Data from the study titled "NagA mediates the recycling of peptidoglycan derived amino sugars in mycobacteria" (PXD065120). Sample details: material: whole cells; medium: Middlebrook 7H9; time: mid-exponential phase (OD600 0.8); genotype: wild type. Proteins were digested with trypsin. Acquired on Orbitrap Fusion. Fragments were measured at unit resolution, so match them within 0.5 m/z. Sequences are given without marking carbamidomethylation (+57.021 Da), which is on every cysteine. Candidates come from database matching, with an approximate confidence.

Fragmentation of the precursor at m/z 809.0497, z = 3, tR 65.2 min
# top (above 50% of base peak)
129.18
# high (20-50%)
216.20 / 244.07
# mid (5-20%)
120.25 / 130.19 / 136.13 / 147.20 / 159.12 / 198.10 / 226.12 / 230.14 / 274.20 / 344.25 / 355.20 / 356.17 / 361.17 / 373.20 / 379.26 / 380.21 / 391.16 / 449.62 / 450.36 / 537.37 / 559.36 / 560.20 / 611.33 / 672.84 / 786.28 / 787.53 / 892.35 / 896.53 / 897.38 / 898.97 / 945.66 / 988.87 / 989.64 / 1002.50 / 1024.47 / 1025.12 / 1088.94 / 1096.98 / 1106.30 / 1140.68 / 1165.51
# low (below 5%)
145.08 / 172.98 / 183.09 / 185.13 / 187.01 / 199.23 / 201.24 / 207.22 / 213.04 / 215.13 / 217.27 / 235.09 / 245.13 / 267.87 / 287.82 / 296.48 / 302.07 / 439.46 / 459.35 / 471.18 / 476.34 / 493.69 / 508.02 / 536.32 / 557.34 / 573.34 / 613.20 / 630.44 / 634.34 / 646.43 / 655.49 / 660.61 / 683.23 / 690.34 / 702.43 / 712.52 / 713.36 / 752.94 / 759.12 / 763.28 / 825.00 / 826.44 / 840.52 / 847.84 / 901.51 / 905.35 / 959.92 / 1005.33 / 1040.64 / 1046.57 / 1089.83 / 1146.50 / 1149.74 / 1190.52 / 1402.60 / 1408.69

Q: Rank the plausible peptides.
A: SKYASGEFFDKYTDQVWEPK
Reliability: 99%

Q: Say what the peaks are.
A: y1-H2O 129.18 | immonium Y 136.13 | y1 147.20 | immonium W 159.12 | b2-H2O 198.10 | b2 216.20 | y2-H2O or b4^2 226.12 | y2 244.07 | y3-H2O 355.20 | b3-H2O 361.17 | y3 373.20 | b3 379.26 | b4 450.36 | b5 537.37 | y4 559.36 | b12^2 712.52 | y6 786.28 | y7 901.51 | y16^2 988.87 | y8 1002.50 | y17^2 1024.47 | y18-NH3^2 or y18-H2O^2 1096.98 | y9 1165.51 | y11 1408.69

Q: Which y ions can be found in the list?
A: y1, y2, y3, y4, y6, y7, y8, y9, y11, y16 and y17.

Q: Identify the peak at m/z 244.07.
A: What appears at m/z 244.07 is y2, namely the last 2 residues (PK), charge 1+.

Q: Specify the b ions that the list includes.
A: b2, b3, b4, b5 and b12.